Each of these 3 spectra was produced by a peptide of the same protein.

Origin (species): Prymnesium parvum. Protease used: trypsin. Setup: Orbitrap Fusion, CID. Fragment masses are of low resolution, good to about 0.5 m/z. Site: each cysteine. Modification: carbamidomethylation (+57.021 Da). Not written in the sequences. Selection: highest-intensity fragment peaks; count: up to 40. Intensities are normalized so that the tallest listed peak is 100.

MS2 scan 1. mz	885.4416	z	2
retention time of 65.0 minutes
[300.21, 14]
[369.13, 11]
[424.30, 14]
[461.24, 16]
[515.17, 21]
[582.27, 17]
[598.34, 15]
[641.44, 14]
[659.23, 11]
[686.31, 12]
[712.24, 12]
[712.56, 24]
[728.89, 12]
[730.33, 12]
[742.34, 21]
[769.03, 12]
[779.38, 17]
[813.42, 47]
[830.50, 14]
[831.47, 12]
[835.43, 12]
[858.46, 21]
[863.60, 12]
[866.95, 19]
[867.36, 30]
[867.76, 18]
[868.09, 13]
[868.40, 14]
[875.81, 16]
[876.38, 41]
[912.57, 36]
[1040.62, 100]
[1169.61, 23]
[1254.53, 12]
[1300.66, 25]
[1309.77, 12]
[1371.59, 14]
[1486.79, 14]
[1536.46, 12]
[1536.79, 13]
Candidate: VLADAMEGAVTNHNISK
How sure: 0.99
What each peak is:
[300.21, 14] (?)
[369.13, 11] (?)
[424.30, 14] (?)
[461.24, 16] (y4)
[515.17, 21] (?)
[582.27, 17] (?)
[598.34, 15] (y5)
[641.44, 14] (?)
[659.23, 11] (?)
[686.31, 12] (y13 2+)
[712.24, 12] (?)
[712.56, 24] (?)
[728.89, 12] (?)
[730.33, 12] (b7)
[742.34, 21] (?)
[769.03, 12] (b15 2+)
[779.38, 17] (y15 2+)
[813.42, 47] (y7)
[830.50, 14] (?)
[831.47, 12] (?)
[835.43, 12] (?)
[858.46, 21] (b9)
[863.60, 12] (?)
[866.95, 19] (?)
[867.36, 30] (?)
[867.76, 18] (?)
[868.09, 13] (?)
[868.40, 14] (?)
[875.81, 16] (?)
[876.38, 41] (precursor-H2O 2+)
[912.57, 36] (y8)
[1040.62, 100] (y10)
[1169.61, 23] (y11)
[1254.53, 12] (?)
[1300.66, 25] (y12)
[1309.77, 12] (b13)
[1371.59, 14] (y13)
[1486.79, 14] (y14)
[1536.46, 12] (?)
[1536.79, 13] (b15)

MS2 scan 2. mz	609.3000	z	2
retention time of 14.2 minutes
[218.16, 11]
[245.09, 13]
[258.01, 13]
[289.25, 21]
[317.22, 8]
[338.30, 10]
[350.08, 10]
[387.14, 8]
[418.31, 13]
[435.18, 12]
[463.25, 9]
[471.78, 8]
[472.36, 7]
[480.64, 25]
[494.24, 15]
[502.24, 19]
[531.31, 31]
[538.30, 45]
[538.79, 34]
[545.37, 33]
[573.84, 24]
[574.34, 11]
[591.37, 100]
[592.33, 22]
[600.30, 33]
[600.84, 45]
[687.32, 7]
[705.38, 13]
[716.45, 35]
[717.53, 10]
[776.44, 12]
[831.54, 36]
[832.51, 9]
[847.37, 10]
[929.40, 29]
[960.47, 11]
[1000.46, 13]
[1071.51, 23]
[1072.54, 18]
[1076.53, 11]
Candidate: AADEDGKIEAAK
How sure: 0.99
What each peak is:
[218.16, 11] (y2)
[245.09, 13] (?)
[258.01, 13] (b3)
[289.25, 21] (y3)
[317.22, 8] (?)
[338.30, 10] (?)
[350.08, 10] (?)
[387.14, 8] (b4)
[418.31, 13] (y4)
[435.18, 12] (?)
[463.25, 9] (?)
[471.78, 8] (y9-H2O 2+)
[472.36, 7] (?)
[480.64, 25] (?)
[494.24, 15] (?)
[502.24, 19] (b5)
[531.31, 31] (y5)
[538.30, 45] (y10 2+)
[538.79, 34] (?)
[545.37, 33] (?)
[573.84, 24] (y11 2+)
[574.34, 11] (?)
[591.37, 100] (?)
[592.33, 22] (?)
[600.30, 33] (precursor-H2O 2+)
[600.84, 45] (?)
[687.32, 7] (b7)
[705.38, 13] (?)
[716.45, 35] (y7)
[717.53, 10] (y7 iso1)
[776.44, 12] (?)
[831.54, 36] (y8)
[832.51, 9] (y8 iso1)
[847.37, 10] (?)
[929.40, 29] (b9)
[960.47, 11] (y9)
[1000.46, 13] (b10)
[1071.51, 23] (b11)
[1072.54, 18] (b11 iso1)
[1076.53, 11] (?)

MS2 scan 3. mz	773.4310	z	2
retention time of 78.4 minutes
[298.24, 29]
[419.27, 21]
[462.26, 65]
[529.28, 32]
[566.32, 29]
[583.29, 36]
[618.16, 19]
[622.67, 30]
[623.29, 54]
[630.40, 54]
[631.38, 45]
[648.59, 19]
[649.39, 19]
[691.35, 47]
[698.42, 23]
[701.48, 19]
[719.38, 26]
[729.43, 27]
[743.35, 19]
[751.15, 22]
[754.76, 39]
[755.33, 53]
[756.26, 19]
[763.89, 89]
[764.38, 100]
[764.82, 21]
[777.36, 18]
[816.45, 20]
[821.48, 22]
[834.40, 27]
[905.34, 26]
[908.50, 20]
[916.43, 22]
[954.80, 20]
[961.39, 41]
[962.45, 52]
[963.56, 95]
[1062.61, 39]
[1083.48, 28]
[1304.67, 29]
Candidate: LKEIVDAFTPAVSR
How sure: 0.99
What each peak is:
[298.24, 29] (?)
[419.27, 21] (?)
[462.26, 65] (?)
[529.28, 32] (y5)
[566.32, 29] (b5-NH3)
[583.29, 36] (b5)
[618.16, 19] (?)
[622.67, 30] (?)
[623.29, 54] (?)
[630.40, 54] (y6)
[631.38, 45] (?)
[648.59, 19] (?)
[649.39, 19] (?)
[691.35, 47] (?)
[698.42, 23] (b6)
[701.48, 19] (?)
[719.38, 26] (?)
[729.43, 27] (?)
[743.35, 19] (?)
[751.15, 22] (?)
[754.76, 39] (?)
[755.33, 53] (?)
[756.26, 19] (?)
[763.89, 89] (?)
[764.38, 100] (precursor-H2O 2+)
[764.82, 21] (?)
[777.36, 18] (y7)
[816.45, 20] (?)
[821.48, 22] (?)
[834.40, 27] (?)
[905.34, 26] (?)
[908.50, 20] (?)
[916.43, 22] (b8)
[954.80, 20] (?)
[961.39, 41] (?)
[962.45, 52] (?)
[963.56, 95] (y9)
[1062.61, 39] (y10)
[1083.48, 28] (?)
[1304.67, 29] (y12)

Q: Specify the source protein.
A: Heat shock protein 70 (AB1Y20_014530, A0AB34IAS9).

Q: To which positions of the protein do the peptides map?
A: VLADAMEGAVTNHNISK (318-334), AADEDGKIEAAK (490-501), LKEIVDAFTPAVSR (696-709).

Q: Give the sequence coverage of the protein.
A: Coverage: 43 of 851 residues, 5%.